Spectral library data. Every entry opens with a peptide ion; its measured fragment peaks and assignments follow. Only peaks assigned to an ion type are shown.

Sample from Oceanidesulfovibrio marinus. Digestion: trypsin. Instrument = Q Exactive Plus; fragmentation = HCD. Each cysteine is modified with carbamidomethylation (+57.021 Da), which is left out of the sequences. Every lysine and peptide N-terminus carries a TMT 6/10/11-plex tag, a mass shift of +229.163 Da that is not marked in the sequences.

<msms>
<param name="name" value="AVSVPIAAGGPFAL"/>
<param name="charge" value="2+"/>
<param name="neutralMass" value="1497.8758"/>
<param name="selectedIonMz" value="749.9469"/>
<mzs>120.081 186.087 200.103 203.139 212.103 230.170 257.124 282.180 283.139 301.207 302.149 316.165 350.207 353.217 359.171 373.187 400.275 447.260 467.259 469.296 487.307 504.280 558.381 561.300 568.365 586.375 768.517 796.512 867.549 938.587 995.608 1024.634 1052.629</mzs>
<intensities>9 4 4 3 15 3 6 7 3 7 15 24 3 3 7 8 14 18 4 6 27 4 12 2 22 100 5 31 31 26 22 2 69</intensities>
<label>"imm. F" "internal-AGG" "internal-AAG" "y2" "internal-GGP" "cleaved tag" "internal-AAGG" "internal-PIA" "internal-AGGP" "b1" "internal-GPF" "internal-PFA" "y3" "internal-PIAA" "internal-GGPF" "internal-GPFA" "b2" "y4" "internal-PIAAGG" "b3-H2O" "b3" "y5" "a4" "y6" "b4-H2O" "b4" "a6" "b6" "b7" "b8" "b9" "a10" "b10"</label>
</msms>
Estimated confidence: 0.99